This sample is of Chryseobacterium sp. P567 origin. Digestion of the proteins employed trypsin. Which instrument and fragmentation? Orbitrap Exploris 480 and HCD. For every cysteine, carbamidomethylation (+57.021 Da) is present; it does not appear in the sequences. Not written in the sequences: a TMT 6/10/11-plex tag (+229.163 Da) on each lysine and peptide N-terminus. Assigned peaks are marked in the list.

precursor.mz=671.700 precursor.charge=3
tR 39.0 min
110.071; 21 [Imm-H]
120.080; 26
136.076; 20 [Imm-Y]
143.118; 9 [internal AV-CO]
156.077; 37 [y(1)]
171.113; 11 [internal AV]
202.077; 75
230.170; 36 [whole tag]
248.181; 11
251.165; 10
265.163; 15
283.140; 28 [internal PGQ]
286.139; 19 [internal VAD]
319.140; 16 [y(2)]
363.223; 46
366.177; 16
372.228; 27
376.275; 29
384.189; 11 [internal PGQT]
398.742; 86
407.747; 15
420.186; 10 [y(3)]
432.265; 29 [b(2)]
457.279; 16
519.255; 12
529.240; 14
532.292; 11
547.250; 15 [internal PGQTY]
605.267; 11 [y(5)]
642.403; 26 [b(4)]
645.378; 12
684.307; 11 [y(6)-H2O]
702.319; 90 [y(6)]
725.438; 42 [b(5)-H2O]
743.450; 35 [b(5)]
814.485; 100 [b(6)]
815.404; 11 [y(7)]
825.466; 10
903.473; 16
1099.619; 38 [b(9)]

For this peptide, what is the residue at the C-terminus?
Histidine (H).

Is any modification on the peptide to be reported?
No, nothing to report.

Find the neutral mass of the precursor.
In daltons, 2012.078, from (m/z − 1.00728) × 3.

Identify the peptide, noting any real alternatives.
{"TTPLTAVADVIPGQTYH": "99%"}

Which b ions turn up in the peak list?
b2, b4, b5, b6 and b9.

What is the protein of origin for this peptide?
Gliding motility-associated C-terminal domain-containing protein (EU348_08510, A0A411DLG3, Chryseobacterium indologenes), residues 260 to 276.

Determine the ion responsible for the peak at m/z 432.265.
Peak m/z 432.265 -> b(2): the first 2 residues (TT), charge 1+.

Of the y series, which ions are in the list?
y1, y2, y3, y5, y6 and y7.